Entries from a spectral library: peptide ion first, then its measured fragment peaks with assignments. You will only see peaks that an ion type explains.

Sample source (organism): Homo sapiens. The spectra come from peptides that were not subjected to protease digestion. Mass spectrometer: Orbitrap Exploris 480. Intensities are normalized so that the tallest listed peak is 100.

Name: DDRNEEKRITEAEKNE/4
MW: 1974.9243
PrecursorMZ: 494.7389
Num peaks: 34
102.055 59 immonium E
130.050 18 y1-H2O
148.061 47 y1
245.077 9 y2-NH3
262.103 16 y2
390.196 14 y3
437.225 18 y14^4
437.477 20 y14^4 isotope
449.564 26 y11^3
458.224 41 y8-H2O^2
462.890 17 b11^3
465.982 38 y15^4
466.232 35 y15^4 isotope
466.478 12 y15^4 2nd isotope
486.572 17 b12^3
490.236 74 precursor-H2O^4
490.483 100 precursor-NH3^4
490.733 87 precursor-NH3^4 isotope
501.205 14 b4
519.235 15 y4
529.585 22 b13^3
529.918 27 b13^3 isotope
572.286 21 b14^3
590.274 21 y5
609.326 16 y10^2
610.298 27 b15^3
630.247 39 b5
693.835 21 b11^2
729.357 27 b12^2
759.288 10 b6
784.869 9 b13-H2O^2
785.357 9 b13-NH3^2
793.874 61 b13^2
857.915 9 b14^2
Probability correct: 0.99

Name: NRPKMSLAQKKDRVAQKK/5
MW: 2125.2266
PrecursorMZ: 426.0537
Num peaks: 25
104.053 17 immonium M
129.102 65 y1-H2O
130.087 13 y1-NH3
147.112 15 y1
240.137 7 b4-NH3^2
254.127 10 b2-NH3
271.153 11 b2
305.170 6 b5-H2O^2
314.175 7 b5^2
422.450 58 precursor-H2O^5
422.650 100 precursor-NH3^5
422.850 87 precursor-NH3^5 isotope
423.051 49 precursor-NH3^5 2nd isotope
423.253 21 precursor-NH3^5 3rd isotope
428.255 6 b11^3
433.936 12 y11^3
471.632 12 y12^3
477.796 7 y8-H2O^2
486.805 11 y8^2
496.297 34 b4
500.642 52 y13^3
544.320 18 y14^3
550.854 6 y9^2
650.403 13 y11^2
750.464 7 y13^2
Probability correct: 0.99

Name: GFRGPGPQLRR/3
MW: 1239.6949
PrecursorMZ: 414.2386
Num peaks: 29
112.087 23 immonium R-NH3
120.081 40 immonium F
175.119 54 y1
177.102 61 a2
205.097 11 b2
222.655 5 y3^2
286.652 7 b6^2
314.195 7 y2-NH3
326.700 22 y5-NH3^2
335.177 11 b7^2
361.198 14 b3
390.692 6 b8-NH3^2
399.209 9 b8^2
408.236 14 precursor-H2O^3
408.564 77 precursor-NH3^3
412.248 24 y7^2
418.220 26 b4
427.279 25 y3-NH3
432.247 8 y8-NH3^2
440.759 100 y8^2
444.304 7 y3
510.297 71 y9-NH3^2
533.799 36 b10^2
544.300 7 a6
555.341 19 y4-NH3
572.292 72 b6
652.396 11 y5-NH3
709.416 13 y6-NH3
797.405 8 b8
Probability correct: 0.99

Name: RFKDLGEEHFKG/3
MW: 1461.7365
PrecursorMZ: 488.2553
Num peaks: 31
102.055 13 immonium E
110.071 46 immonium H
120.081 29 immonium F
187.107 13 y2-NH3
204.134 41 y2
244.635 10 y4^2
265.149 15 b4-H2O^2
267.109 7 internal-EH
274.153 30 b4^2
276.172 20 internal-FK
285.136 9 internal-HF
304.178 8 b2
330.695 32 b5^2
351.204 22 y3
402.187 9 y7^2
432.275 13 b3
458.732 21 y8^2
482.251 44 precursor-H2O^3
482.582 67 precursor-NH3^3
547.299 61 b4
547.772 11 b9-H2O^2
556.778 100 b9^2
617.305 20 y5
630.314 54 b10^2
660.379 10 b5
717.412 9 b6
728.342 18 y6-H2O
746.355 14 y6
803.369 47 y7
846.454 11 b7
975.492 19 b8
Probability correct: 0.99